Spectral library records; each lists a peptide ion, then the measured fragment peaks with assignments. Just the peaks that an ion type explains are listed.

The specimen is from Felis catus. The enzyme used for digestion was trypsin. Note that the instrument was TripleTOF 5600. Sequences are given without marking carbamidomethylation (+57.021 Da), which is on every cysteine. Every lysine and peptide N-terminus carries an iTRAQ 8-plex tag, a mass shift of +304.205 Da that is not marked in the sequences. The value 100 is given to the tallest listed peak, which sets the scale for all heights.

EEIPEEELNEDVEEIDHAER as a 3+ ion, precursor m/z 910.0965
676.380 <100%> (b3)
563.295 <90%> (b2)
512.258 <59%> (y4)
434.254 <33%> (b1)
1160.557 <30%> (b7)
356.147 <20%> (internal PEE)
648.389 <20%> (a3)
175.121 <17%> (y1)
998.446 <16%> (y8)
902.473 <14%> (b5)
1097.507 <14%> (y9)
375.200 <13%> (y3)
869.399 <12%> (y7)
1212.567 <12%> (y10)
740.373 <11%> (y6)
627.291 <11%> (y5)
1031.532 <10%> (b6)
259.092 <10%> (internal EE)
535.310 <9%> (a2)
1455.618 <8%> (y12)
1341.578 <8%> (y11)
110.070 <7%> (immonium H)
359.118 <6%> (internal NED)
102.056 <6%> (immonium E)
980.444 <6%> (y8-H2O)
851.409 <6%> (y7-H2O)
253.092 <5%> (internal DH)
1438.593 <5%> (y12-NH3)
773.437 <5%> (b4)
1323.589 <5%> (y11-H2O)
1369.703 <5%> (b9-H2O)
1273.640 <4%> (b8)
Estimated confidence: 99%

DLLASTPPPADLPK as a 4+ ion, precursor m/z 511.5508
420.237 <100%> (b1)
533.320 <82%> (b2)
451.314 <65%> (y1)
646.397 <44%> (b3)
284.124 <34%> (internal PAD)
548.367 <33%> (y2)
717.437 <17%> (b4)
305.211 <15%> (whole tag)
786.463 <13%> (b5-H2O)
505.326 <11%> (a2)
887.522 <7%> (b6-H2O)
195.113 <7%> (internal PP)
804.479 <6%> (b5)
380.232 <5%> (y4-NH3²⁺)
618.401 <4%> (a3)
1041.610 <4%> (y7)
363.201 <4%> (internal PPPA)
Estimated confidence: 99%

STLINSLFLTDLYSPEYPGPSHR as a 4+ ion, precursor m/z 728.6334
650.337 <100%> (y6)
606.375 <85%> (b3)
719.469 <60%> (b4)
136.074 <42%> (immonium Y)
1039.482 <37%> (y9)
920.535 <35%> (b6)
578.374 <31%> (a3)
813.408 <30%> (y7)
902.515 <29%> (b6-H2O)
330.166 <28%> (internal LTD)
588.362 <28%> (b3-H2O)
175.120 <28%> (y1)
493.302 <27%> (b2)
496.260 <27%> (y4)
1289.576 <25%> (y11)
553.277 <24%> (y5)
633.314 <23%> (y6-NH3)
1126.537 <23%> (y10)
1015.592 <18%> (b7-H2O)
796.375 <18%> (y7-NH3)
Estimated confidence: 99%